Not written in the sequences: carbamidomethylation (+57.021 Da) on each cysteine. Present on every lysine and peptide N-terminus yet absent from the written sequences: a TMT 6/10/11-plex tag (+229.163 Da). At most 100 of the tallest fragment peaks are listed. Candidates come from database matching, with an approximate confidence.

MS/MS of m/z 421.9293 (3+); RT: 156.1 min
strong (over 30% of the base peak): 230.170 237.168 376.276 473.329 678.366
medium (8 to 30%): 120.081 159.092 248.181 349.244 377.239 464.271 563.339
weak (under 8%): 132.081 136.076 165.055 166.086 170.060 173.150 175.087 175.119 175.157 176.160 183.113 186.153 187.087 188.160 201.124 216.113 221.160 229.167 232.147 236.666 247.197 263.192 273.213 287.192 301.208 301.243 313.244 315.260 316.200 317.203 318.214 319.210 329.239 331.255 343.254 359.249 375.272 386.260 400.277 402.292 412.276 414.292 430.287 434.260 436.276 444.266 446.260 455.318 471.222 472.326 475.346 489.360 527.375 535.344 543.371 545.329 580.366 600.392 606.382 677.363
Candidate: FSVDLPK - good, 95%
Chemical formula: C54[13C]8H100N10[15N]2O15
Theoretical neutral mass: 1262.7640 Da
Error: +1.6 ppm
Intensity explained: 72%
Cleavages seen: 6 of 6
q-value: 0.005
Observed mass: 1262.766 Da
Assigned peaks:
- 376.28: y1
- 230.17: intact tag
- 473.33: y2
- 237.17: y2++
- 678.37: b4
- 464.27: b2
- 377.24: b1
- 563.34: b3
- 120.08: F immonium
- 349.24: a1
- 446.26: b2-H2O
- 436.28: a2
- 535.34: a3
- 359.25: y1-NH3
- 545.33: b3-H2O
- 455.32: y2-H2O

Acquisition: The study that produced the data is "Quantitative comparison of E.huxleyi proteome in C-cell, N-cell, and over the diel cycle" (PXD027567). Sample from Emiliania huxleyi. Proteolysis: trypsin. For these measurements the instrument was Q Exactive HF and fragmentation was done by HCD.